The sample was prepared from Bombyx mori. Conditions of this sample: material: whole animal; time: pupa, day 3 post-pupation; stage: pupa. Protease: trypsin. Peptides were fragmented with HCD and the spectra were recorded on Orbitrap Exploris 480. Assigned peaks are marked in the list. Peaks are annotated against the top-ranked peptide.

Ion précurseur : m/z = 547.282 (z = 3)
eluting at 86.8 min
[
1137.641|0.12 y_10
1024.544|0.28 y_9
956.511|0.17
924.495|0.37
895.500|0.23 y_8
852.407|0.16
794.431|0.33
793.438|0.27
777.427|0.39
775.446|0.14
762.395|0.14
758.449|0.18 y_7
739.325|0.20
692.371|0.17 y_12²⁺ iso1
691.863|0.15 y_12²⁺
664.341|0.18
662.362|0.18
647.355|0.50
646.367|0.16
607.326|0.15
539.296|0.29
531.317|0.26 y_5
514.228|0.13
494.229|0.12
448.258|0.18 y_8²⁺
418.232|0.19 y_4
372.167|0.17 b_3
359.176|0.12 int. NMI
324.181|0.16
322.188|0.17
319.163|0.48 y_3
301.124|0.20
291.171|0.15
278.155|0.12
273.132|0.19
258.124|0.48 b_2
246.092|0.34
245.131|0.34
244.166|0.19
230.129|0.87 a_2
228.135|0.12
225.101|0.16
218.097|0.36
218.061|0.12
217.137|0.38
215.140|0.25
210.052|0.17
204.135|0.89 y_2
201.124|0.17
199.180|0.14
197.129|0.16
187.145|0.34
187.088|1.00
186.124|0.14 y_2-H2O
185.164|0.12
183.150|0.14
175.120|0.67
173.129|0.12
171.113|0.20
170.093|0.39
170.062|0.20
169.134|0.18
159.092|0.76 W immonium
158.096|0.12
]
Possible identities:
1) AWNMIEHNILVDGK - 0.99
Backbone bonds with an ion: 10 of 13 | Stretches of unproven order: A1-W2, N8-I9, G13-K14